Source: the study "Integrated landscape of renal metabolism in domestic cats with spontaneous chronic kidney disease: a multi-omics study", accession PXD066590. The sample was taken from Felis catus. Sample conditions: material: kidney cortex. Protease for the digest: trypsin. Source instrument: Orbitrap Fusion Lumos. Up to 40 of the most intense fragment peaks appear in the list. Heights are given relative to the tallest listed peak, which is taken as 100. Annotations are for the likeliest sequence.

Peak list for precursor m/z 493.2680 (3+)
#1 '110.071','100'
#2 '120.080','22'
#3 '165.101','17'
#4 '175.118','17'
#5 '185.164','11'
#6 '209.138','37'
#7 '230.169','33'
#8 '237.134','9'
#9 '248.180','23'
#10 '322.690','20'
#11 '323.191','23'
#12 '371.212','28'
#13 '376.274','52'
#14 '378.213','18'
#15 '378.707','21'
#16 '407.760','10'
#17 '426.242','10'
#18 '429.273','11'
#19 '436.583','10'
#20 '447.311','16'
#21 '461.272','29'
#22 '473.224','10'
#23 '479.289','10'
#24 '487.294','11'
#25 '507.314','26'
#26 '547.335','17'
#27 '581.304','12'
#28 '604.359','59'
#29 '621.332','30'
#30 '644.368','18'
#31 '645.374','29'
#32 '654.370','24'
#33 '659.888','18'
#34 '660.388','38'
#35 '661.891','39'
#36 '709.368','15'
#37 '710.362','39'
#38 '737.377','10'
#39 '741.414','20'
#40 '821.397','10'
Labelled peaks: 110.07: H immonium | 209.14: a2 | 230.17: whole tag | 237.13: b2 | 371.21: y6(2+) | 376.27: y1 | 547.34: y4 | 604.36: y5 | 621.33: y11(2+) | 737.38: b7 | 741.41: y6
Best candidate: HVAGQMLHGGGGK(tmt)
Confidence: likely
Neutral mass: 1476.782 Da